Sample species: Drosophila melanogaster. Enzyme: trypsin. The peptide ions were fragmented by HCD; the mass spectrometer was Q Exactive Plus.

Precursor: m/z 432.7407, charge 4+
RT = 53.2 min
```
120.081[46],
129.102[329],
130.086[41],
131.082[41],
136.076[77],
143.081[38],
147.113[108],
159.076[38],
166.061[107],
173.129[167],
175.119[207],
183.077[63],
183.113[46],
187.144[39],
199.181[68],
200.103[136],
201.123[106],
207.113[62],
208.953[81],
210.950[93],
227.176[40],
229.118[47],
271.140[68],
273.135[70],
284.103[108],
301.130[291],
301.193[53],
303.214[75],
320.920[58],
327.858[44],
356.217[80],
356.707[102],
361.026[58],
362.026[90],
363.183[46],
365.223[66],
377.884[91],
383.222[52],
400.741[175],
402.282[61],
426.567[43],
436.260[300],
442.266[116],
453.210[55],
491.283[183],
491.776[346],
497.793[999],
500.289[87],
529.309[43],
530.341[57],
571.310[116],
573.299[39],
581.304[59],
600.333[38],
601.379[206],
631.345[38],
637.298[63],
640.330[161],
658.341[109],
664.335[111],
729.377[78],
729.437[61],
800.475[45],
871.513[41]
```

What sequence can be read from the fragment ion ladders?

A precursor at m/z 432.7407 with charge 4+ means a neutral mass of 1726.934 Da.

From the C-terminus, the y series, with water plus one proton (19.018) as its origin:
y1 175.119: +156.101 = R
y2 303.214: +128.095 = K
y3 402.282: +99.068 = V
y4 530.341: +128.059 = Q
y5 601.379: +71.038 = A
y6 729.437: +128.058 = Q
y7 800.475: +71.038 = A
y8 871.513: +71.038 = A
Going from the last y ion to the whole peptide (MH+): 856.43 = a gap, left open

b series, N-terminal end first, starting from the mass of a proton (1.007):
b? 442.266: +441.259 = a gap, left open
b? 571.310: +129.044 = E
b? 658.341: +87.031 = S
b? 729.377: +71.036 = A

Between the cleavages of b 729.377 and y 871.513, by the precursor mass: 128.06 = Q

So far the sequence reads [441.259 Da]ESAQAAQAQVKR, with masses in place of the unread parts.

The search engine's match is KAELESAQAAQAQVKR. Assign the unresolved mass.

441.259 Da is KAEL, whose residues add up to 441.259.
The whole peptide comes to 1726.933 Da, against 1726.934 measured.

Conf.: firm, 99%
Annotated peaks: y1 at 175.119 | b2-NH3 at 183.113 | internal AQA at 271.140 | y5(2+) at 301.193 | y2 at 303.214 | y6-NH3(2+) at 356.707 | y6(2+) at 365.223 | y7(2+) at 400.741 | y3 at 402.282 | y8(2+) at 436.260 | b4 at 442.266 | y9-NH3(2+) at 491.776 | y9(2+) at 500.289 | y4 at 530.341 | b5 at 571.310 | y5 at 601.379 | b6-H2O at 640.330 | b6 at 658.341 | b7 at 729.377 | y6 at 729.437 | y7 at 800.475 | y8 at 871.513